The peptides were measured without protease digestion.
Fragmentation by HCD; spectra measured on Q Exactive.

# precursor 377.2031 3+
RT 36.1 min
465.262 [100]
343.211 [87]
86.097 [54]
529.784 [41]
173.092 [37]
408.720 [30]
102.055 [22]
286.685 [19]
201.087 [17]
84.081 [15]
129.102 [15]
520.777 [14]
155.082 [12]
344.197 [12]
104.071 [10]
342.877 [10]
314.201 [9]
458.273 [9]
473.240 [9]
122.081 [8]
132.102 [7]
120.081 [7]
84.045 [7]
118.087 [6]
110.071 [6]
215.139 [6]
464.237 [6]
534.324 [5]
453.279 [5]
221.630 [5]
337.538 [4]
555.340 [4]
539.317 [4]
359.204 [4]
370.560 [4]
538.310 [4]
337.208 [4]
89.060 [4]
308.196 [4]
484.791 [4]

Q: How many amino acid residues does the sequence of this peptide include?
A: 9 residues.

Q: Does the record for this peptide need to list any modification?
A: No, nothing to report.

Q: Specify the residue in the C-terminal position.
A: It is leucine or isoleucine (L/I).

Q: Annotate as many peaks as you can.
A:
y1 +L: 132.102
y4^2 +RRQ: 286.685
y5^2 +D: 344.197
y6^2 +E: 408.720
y7^2 +L: 465.262
y8^2 +E: 529.784
b2 +AE: 201.087
y4-NH3: 555.340
y8-H2O^2: 520.777
a2: 173.092
imm E-H2O: 84.045
imm L/I: 86.097
imm E: 102.055

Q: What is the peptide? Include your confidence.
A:
1. AELEDRRQL (prob. 99%)

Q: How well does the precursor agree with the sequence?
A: Calc. m/z 377.2035, error -1.1 ppm.

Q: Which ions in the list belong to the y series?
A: y1, y4, y5, y6, y7 and y8.